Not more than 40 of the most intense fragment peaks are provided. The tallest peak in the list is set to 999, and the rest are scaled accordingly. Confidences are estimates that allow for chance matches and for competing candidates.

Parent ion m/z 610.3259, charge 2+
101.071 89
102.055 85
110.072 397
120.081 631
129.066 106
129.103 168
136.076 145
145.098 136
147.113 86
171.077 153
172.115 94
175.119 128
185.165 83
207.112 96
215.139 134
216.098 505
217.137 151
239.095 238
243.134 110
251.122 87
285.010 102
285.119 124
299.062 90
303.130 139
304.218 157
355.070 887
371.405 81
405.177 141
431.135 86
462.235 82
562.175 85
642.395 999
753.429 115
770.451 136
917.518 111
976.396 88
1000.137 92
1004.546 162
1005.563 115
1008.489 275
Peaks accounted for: 175.12 [y1+ +R] | 642.40 [y6+] | 770.45 [y7+ +Q] | 917.52 [y8+ +F] | 1004.55 [y9+ +S] | 216.10 [b2+ +TN] | 303.13 [b3+ +S] | 753.43 [y7-NH3+] | 285.12 [b3-H2O+] | 101.07 [immonium Q] | 120.08 [immonium F]
Best hit: TNSFQPSLLGR (confidence 99%)
Modified residues: none
Calculated mass: 1218.6357 Da
Mass error: +1.3 ppm
Backbone bonds with an ion: 5 of 10
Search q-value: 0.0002
Protein match: Double-stranded RNA-specific adenosine deaminase (ADAR, P55265)
Residues: 856-866
Precursor neutral mass: 1218.637 Da
Residues whose order the peaks leave open: T1-N2, P6-G10

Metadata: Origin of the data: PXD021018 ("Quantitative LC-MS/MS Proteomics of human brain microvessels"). Sampled organism(s): Homo sapiens. Conditions of this sample: material: brain microvessels; extract: tryptic peptides (FASP). The digest was prepared with trypsin. Spectra from Q Exactive HF, fragmentation method HCD.